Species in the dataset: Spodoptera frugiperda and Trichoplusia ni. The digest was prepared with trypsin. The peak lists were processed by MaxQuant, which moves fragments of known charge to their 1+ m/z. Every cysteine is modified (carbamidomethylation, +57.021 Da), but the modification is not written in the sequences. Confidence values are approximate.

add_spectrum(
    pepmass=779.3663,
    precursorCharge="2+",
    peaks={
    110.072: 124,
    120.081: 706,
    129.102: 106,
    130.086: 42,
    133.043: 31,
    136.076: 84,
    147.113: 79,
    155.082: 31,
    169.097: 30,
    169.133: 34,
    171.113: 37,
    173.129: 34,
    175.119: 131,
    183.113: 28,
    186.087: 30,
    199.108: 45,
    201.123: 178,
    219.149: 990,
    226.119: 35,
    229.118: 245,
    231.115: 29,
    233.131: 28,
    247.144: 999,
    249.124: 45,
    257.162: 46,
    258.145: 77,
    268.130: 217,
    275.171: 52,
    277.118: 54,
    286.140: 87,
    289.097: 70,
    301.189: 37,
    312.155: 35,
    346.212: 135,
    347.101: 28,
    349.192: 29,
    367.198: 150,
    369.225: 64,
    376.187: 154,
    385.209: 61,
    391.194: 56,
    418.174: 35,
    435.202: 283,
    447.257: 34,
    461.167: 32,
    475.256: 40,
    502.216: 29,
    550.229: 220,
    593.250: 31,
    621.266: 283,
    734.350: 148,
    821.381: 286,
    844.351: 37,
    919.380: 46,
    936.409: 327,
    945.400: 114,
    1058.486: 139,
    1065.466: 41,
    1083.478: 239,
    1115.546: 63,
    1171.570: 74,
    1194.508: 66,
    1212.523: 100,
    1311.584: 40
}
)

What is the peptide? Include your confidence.
VFVEFN(+0.98)SIADCQK [0.99]

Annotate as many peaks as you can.
120.081 [F immonium]; 129.102 [y1-H2O]; 130.086 [y1-NH3]; 133.043 [C(cam) immonium]; 147.113 [y1]; 173.129 [internal SI-CO]; 183.113 [internal SI-H2O]; 201.123 [internal SI]; 219.149 [a2]; 229.118 [internal VE]; 247.144 [b2]; 249.124 [internal EF-CO]; 257.162 [y2-H2O]; 258.145 [y2-NH3]; 275.171 [y2]; 277.118 [internal EF]; 289.097 [internal CQ]; 346.212 [b3]; 347.101 [internal ADC]; 376.187 [internal FVE]; 418.174 [y3-NH3]; 435.202 [y3]; 447.257 [a4]; 475.256 [b4]; 550.229 [y4]; 621.266 [y5]; 734.350 [y6]; 821.381 [y7]; 919.380 [y8-NH3]; 936.409 [y8]; 1065.466 [y9-H2O]; 1083.478 [y9]; 1194.508 [y10-H2O]; 1212.523 [y10]; 1311.584 [y11]

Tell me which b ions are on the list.
b2, b3 and b4.

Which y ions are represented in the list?
y1, y2, y3, y4, y5, y6, y7, y8, y9, y10 and y11.

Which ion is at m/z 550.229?
The identity of the m/z 550.229 peak is y4: the last 4 residues (DCQK), charge 1+.